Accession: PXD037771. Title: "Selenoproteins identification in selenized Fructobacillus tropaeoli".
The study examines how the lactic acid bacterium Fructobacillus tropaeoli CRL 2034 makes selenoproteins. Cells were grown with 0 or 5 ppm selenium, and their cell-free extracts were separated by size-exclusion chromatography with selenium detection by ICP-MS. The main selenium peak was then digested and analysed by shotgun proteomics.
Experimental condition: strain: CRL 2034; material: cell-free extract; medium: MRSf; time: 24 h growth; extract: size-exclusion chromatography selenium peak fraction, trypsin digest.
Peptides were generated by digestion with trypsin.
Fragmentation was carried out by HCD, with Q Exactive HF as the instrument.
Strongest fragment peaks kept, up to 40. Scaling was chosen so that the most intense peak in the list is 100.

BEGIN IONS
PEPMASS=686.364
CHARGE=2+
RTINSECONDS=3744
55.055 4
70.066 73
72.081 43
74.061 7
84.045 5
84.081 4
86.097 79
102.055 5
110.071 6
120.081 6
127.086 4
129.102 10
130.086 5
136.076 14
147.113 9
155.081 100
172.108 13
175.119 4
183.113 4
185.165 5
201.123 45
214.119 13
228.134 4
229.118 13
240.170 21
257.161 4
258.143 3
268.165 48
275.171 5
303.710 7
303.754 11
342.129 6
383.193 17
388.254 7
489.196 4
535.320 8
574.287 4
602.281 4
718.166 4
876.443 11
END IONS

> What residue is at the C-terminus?
K, lysine.

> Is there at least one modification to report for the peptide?
None.

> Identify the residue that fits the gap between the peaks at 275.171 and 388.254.
A gap of 113.083 fits leucine or isoleucine (L/I), residue mass 113.084.

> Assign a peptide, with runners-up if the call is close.
* DLPGLPEDFLQK, probability 0.99

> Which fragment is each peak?
- 155.081: internal PG
- 86.097: L/I immonium
- 70.066: P immonium
- 268.165: internal LPG
- 201.123: a2
- 383.193: b4
- 229.118: b2
- 876.443: y7
- 129.102: y1-H2O
- 147.113: y1
- 535.320: y4
- 388.254: y3
- 120.081: F immonium
- 342.129: internal PED
- 130.086: y1-NH3
- 275.171: y2
- 102.055: E immonium
- 84.045: E-H2O immonium
- 84.081: K-NH3 immonium
- 602.281: internal PEDFL
- 127.086: internal PG-CO
- 489.196: internal PEDF
- 257.161: y2-H2O
- 258.143: y2-NH3